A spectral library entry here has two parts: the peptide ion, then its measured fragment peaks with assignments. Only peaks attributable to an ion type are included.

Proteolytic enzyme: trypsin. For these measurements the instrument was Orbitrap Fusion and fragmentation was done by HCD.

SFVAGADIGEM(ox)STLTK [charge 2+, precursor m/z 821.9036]
120.081	6	F immonium
129.102	7	y1-H2O
130.086	5	y1-NH3
143.118	5	int(VA-CO)
147.113	6	y1
171.113	6	int(VA)
207.113	66	a2
228.134	9	int(VAG)
235.108	100	b2
248.161	7	y2
315.129	17	int(AGAD)
316.166	6	b3-H2O
334.176	59	b3
405.212	14	b4
444.224	6	b5-H2O
462.292	5	y4
515.264	4	b6-H2O
549.326	8	y5
648.298	6	b7
696.359	7	y6
818.426	17	y8-CH4SO
825.407	4	y7
882.424	61	y8
931.511	8	y9-CH4SO
995.507	19	y9
1046.529	8	y10-CH4SO
1110.532	28	y10
1117.569	7	y11-CH4SO
1174.593	21	y12-CH4SO
1181.575	14	y11
1220.581	4	y12-H2O
1238.594	46	y12
1245.636	16	y13-CH4SO
1291.631	4	y13-H2O
1309.629	32	y13
Certainty: 99%